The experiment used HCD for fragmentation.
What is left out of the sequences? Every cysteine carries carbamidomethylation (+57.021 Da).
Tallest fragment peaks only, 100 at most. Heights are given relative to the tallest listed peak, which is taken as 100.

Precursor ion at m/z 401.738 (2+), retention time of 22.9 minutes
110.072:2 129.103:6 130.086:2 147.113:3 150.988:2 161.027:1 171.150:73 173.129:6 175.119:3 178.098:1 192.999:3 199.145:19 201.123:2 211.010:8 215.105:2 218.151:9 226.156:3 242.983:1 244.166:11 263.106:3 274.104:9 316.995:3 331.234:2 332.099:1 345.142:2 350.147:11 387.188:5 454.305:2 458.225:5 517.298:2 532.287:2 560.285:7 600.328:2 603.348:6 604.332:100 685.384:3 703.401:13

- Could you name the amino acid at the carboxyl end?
  K, that is, lysine.

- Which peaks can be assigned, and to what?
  [(147.113, "y1 +K"), (218.151, "y2 +A"), (331.234, "y3 +L"), (517.298, "y5 +DA"), (604.332, "y6 +S"), (703.401, "y7 +V"), (199.145, "b2 +VV"), (129.103, "y1-H2O"), (130.086, "y1-NH3"), (201.123, "y2-NH3"), (685.384, "y7-H2O"), (171.150, "a2"), (274.104, "int SDA"), (387.188, "int SDAL")]

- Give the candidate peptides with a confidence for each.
  VVSDALAK, 99%

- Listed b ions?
  b2.